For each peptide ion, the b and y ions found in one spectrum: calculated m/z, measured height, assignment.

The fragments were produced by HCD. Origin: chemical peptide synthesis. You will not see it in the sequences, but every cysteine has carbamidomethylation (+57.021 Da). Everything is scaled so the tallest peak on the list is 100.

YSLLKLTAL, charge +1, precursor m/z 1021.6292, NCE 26
364.187 19 b3
477.271 36 b4
545.366 27 y5
605.366 21 b5
658.450 12 y6
718.450 100 b6
819.497 71 b7
890.535 80 b8

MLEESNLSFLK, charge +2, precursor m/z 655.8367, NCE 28
147.113 9 y1
245.132 60 b2
260.197 7 y2
374.174 17 b3
404.732 1 y7²⁺
407.265 9 y3
469.253 1 y8²⁺
494.297 20 y4
503.217 4 b4
533.774 2 y9²⁺
590.316 7 y10²⁺
607.381 7 y5
704.292 1 b6
721.424 9 y6
808.456 30 y7
817.376 2 b7
904.408 1 b8
937.499 41 y8
1051.476 1 b9
1066.542 100 y9
1164.561 1 b10
1179.626 17 y10

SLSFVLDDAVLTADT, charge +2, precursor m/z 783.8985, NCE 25
120.066 47 y1
201.123 56 b2
235.092 100 y2
288.155 28 b3
306.130 29 y3
407.177 80 y4
435.224 27 b4
520.261 83 y5
534.292 71 b5
619.330 26 y6
647.376 19 b6
690.367 10 y7
762.403 22 b7
877.430 13 b8
920.421 18 y9
948.467 44 b9
1033.505 29 y10
1047.536 65 b10
1160.620 29 b11
1261.667 23 b12

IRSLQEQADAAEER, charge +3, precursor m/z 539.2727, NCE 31
175.119 17 y1
270.192 8 b2
299.687 13 b5²⁺
304.162 24 y2
357.224 3 b3
364.208 20 b6²⁺
428.238 13 b7²⁺
433.204 24 y3
463.756 7 b8²⁺
470.309 32 b4
504.241 57 y4
521.270 2 b9²⁺
575.278 65 y5
598.367 72 b5
690.305 100 y6
727.410 48 b6
761.342 79 y7
855.468 21 b7
889.401 11 y8
926.505 6 b8
1018.444 9 y9
1041.532 4 b9

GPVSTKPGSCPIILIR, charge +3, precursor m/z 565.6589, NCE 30
155.081 93 b2
175.119 13 y1
254.150 19 b3
288.203 2 y2
341.182 5 b4
362.758 21 y6²⁺
401.287 15 y3
442.230 2 b5
442.773 2 y7²⁺
514.371 44 y4
563.326 51 y10²⁺
570.325 3 b6
627.374 21 y11²⁺
627.455 8 y5
647.845 1 b13²⁺
677.897 16 y12²⁺
721.413 100 y13²⁺
724.508 70 y6
770.948 52 y14²⁺
811.431 2 b9
884.539 6 y7
971.461 12 b10
1028.592 6 y9
1125.645 97 y10

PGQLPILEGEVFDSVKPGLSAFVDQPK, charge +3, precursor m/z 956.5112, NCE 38
147.113 8 y1
155.081 11 b2
244.166 26 y2
283.140 100 b3
372.224 3 y3
396.224 16 b4
487.251 7 y4
493.277 5 b5
586.320 3 y5
606.361 4 b6
643.859 2 y12²⁺
733.388 5 y6
804.425 8 y7
891.457 5 y8
1034.552 3 b10
1061.563 4 y10
1131.586 3 y21²⁺
1158.615 27 y11
1236.655 2 y23²⁺
1286.710 5 y12
1472.811 4 y14

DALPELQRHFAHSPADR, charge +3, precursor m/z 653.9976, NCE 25
175.119 11 y1
187.071 14 b2
300.155 11 b3
341.667 3 y6²⁺
450.720 3 y8²⁺
458.236 5 y4
545.268 4 y5
597.300 3 y10²⁺
604.315 2 b10²⁺
639.335 26 b6
639.833 5 b11²⁺
661.329 4 y11²⁺
682.327 6 y6
708.363 6 b12²⁺
717.871 5 y12²⁺
751.879 3 b13²⁺
753.364 5 y7
782.392 4 y13²⁺
830.919 100 y14²⁺
893.437 10 b16²⁺

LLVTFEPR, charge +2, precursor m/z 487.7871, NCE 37
175.119 10 y1
227.175 53 b2
272.172 100 y2
274.645 1 y4²⁺
325.169 1 y5²⁺
326.244 2 b3
374.703 1 y6²⁺
401.214 6 y3
427.292 1 b4
548.283 24 y4
649.330 65 y5
748.399 77 y6
861.483 10 y7

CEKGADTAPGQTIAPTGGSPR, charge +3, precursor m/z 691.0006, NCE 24
272.172 3 y2
290.081 2 b2
336.177 28 y7²⁺
371.696 12 y8²⁺
416.225 1 y4
417.177 1 b8²⁺
465.703 2 b9²⁺
473.247 4 y5
494.214 2 b10²⁺
558.243 9 b11²⁺
574.294 3 y6
608.767 34 b12²⁺
619.828 43 y13²⁺
661.261 3 b6
665.309 11 b13²⁺
671.347 100 y7
700.827 14 b14²⁺
742.384 79 y8
762.309 2 b7
833.346 63 b8
855.468 25 y9
956.516 18 y10
987.420 4 b10
1115.479 5 b11
1141.596 3 y12
1216.526 5 b12
1238.649 2 y13
1329.610 5 b13
1400.647 6 b14

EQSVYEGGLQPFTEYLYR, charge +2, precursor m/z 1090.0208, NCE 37
175.119 29 y1
258.108 21 b2
338.182 14 y2
345.140 14 b3
444.209 2 b4
451.266 10 y3
614.330 33 y4
743.372 9 y5
844.420 10 y6
991.488 6 y7
1088.541 100 y8
1216.600 18 y9
1329.684 10 y10
1386.705 15 y11
1443.727 48 y12
1572.769 17 y13
1735.833 21 y14

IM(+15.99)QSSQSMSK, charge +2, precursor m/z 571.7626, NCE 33
147.113 35 y1
234.145 34 y2
261.127 68 b2
365.185 28 y3
515.221 40 y9²⁺
754.340 85 y7
882.399 100 y8

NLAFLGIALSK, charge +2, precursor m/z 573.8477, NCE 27
228.134 69 b2
234.145 6 y2
299.171 44 b3
347.229 5 y3
351.231 1 y7²⁺
418.266 9 y4
424.766 1 y8²⁺
446.240 11 b4
516.826 1 y10²⁺
531.350 4 y5
559.324 3 b5
588.372 42 y6
616.345 1 b6
701.456 33 y7
729.429 1 b7
800.466 1 b8
848.524 63 y8
913.551 1 b9
919.561 100 y9
1032.645 1 y10

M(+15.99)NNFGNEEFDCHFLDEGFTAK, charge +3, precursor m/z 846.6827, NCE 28
147.113 13 y1
218.150 12 y2
262.086 60 b2
319.198 16 y3
376.129 39 b3
466.266 4 y4
523.197 27 b4
523.287 14 y5
580.218 4 b5
582.788 7 y10²⁺
652.330 30 y6
662.803 20 y11²⁺
720.317 16 y12²⁺
767.357 19 y7
793.851 26 y13²⁺
823.304 3 b7
858.372 20 y14²⁺
880.441 22 y8
922.893 21 y15²⁺
979.915 20 y16²⁺
1008.426 100 y17²⁺
1027.510 25 y9
1081.960 51 y18²⁺
1138.981 27 y19²⁺
1164.568 10 y10
1196.003 5 y20²⁺
1324.599 6 y11
1439.626 8 y12
1586.694 4 y13

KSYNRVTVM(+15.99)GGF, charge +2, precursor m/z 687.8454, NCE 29
166.086 50 y1
216.134 22 b2
223.108 33 y2
280.129 25 y3
427.165 72 y4
474.767 25 b8²⁺
548.284 100 b9²⁺
576.795 40 b10²⁺
605.306 100 b11²⁺
649.342 23 b5
748.410 25 b6
849.458 39 b7
948.526 74 b8
996.493 27 y9
1095.562 46 b9
1159.556 50 y10
1246.589 89 y11